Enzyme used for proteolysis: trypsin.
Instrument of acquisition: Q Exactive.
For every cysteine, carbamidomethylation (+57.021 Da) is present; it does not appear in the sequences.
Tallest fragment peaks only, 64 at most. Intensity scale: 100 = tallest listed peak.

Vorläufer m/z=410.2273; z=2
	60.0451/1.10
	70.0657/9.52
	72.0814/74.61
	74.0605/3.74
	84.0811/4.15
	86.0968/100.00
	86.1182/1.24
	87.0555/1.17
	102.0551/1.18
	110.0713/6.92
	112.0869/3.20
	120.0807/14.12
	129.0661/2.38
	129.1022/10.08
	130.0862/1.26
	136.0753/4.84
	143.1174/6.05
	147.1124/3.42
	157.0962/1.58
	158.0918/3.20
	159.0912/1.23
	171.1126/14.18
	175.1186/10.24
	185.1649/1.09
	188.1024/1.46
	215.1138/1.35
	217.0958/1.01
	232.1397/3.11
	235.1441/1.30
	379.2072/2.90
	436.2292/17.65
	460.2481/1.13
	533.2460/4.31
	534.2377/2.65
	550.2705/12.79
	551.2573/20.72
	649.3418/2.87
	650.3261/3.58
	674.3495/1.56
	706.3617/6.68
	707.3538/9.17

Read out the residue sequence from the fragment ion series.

The neutral mass of the precursor (m/z 410.2273, 2+) is 818.440 Da.

y ladder as read from the C-terminus, with water plus a proton (19.018) as the base:
y1 175.1186: +156.1008 = R
y2 232.1397: +57.0211 = G
y3 379.2072: +147.0675 = F
y4 436.2292: +57.0220 = G
y5 550.2705: +114.0413 = N
y6 649.3418: +99.0713 = V
y7 706.3617: +57.0199 = G
Between the last y ion and the whole peptide (MH+): 113.09 = L/I

The match is the peptide LGVNGFGR. Its calculated mass is 818.440 Da. Telling L from I takes more than these masses.

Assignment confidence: 99%
Marked peaks: 72.0814 is imm. V, 86.0968 is imm. L/I, 87.0555 is imm. N, 112.0869 is imm. R-NH3, 120.0807 is imm. F, 129.1022 is int(GV-CO), 143.1174 is a(2), 157.0962 is int(GV), 158.0918 is y(1)-NH3, 171.1126 is b(2), 175.1186 is y(1), 215.1138 is y(2)-NH3, 232.1397 is y(2), 379.2072 is y(3), 436.2292 is y(4), 533.2460 is y(5)-NH3, 550.2705 is y(5), 649.3418 is y(6), 706.3617 is y(7)